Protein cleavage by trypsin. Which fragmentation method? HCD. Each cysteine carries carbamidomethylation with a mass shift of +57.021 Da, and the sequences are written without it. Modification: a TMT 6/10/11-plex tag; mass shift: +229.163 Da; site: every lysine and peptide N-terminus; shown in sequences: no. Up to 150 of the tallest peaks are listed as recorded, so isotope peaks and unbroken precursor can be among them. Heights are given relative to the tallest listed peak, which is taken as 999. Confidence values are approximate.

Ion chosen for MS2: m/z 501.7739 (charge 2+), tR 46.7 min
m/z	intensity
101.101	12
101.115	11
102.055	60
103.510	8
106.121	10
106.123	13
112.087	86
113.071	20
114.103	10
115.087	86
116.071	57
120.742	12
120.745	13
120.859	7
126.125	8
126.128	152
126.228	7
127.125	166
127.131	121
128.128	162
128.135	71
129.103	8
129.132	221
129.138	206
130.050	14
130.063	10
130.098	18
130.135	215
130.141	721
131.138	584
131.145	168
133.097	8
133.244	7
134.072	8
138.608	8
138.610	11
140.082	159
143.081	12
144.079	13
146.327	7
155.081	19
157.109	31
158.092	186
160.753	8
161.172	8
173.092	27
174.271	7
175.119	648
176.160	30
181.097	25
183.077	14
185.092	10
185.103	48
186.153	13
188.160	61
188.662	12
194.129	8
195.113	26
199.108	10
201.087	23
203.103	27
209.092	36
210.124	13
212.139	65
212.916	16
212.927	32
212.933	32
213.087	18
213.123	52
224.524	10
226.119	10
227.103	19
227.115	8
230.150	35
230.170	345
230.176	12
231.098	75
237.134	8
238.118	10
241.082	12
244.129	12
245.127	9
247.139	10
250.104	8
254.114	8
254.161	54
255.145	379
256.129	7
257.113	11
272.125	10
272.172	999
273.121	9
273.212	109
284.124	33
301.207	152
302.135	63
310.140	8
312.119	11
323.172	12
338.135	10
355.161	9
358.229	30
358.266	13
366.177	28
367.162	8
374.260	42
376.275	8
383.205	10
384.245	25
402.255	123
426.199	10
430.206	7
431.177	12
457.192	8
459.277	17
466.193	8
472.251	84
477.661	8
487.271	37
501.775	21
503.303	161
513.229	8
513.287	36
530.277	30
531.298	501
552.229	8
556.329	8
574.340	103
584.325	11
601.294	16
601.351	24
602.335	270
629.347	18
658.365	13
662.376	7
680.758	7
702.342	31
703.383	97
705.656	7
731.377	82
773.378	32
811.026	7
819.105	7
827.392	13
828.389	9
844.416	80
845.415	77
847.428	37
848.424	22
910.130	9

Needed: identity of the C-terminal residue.
Arginine (R).

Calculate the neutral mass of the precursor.
First m/z − 1.00728, then × 2: 1001.533 Da.

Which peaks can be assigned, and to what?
[(175.119, "y_1"), (272.172, "y_2"), (472.251, "y_4"), (601.294, "y_5"), (702.342, "y_6"), (301.207, "b_1"), (402.255, "b_2"), (531.298, "b_3"), (602.335, "b_4"), (731.377, "b_5"), (157.109, "y_1-H2O"), (158.092, "y_1-NH3"), (254.161, "y_2-H2O"), (255.145, "y_2-NH3"), (383.205, "y_3-H2O"), (384.245, "b_2-H2O"), (513.287, "b_3-H2O"), (584.325, "b_4-H2O"), (273.212, "a_1"), (374.260, "a_2"), (574.340, "a_4"), (703.383, "a_5"), (501.775, "precursor^2"), (173.092, "int. EA-CO"), (183.077, "int. EA-H2O"), (199.108, "int. EP-CO"), (201.087, "int. EA"), (203.103, "int. TE-CO"), (209.092, "int. EP-H2O"), (213.087, "int. TE-H2O"), (227.103, "int. EP"), (231.098, "int. TE"), (284.124, "int. TEA-H2O"), (302.135, "int. TEA"), (431.177, "int. TEAE"), (102.055, "imm. E"), (112.087, "imm. R-NH3"), (230.170, "tag ion"), (126.125, "reporter ion"), (126.128, "reporter ion"), (127.125, "reporter ion"), (127.131, "reporter ion"), (128.128, "reporter ion"), (128.135, "reporter ion"), (129.132, "reporter ion"), (129.138, "reporter ion"), (130.135, "reporter ion"), (130.141, "reporter ion"), (131.138, "reporter ion"), (131.145, "reporter ion")]

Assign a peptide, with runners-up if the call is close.
1) ATEAEPR (99%)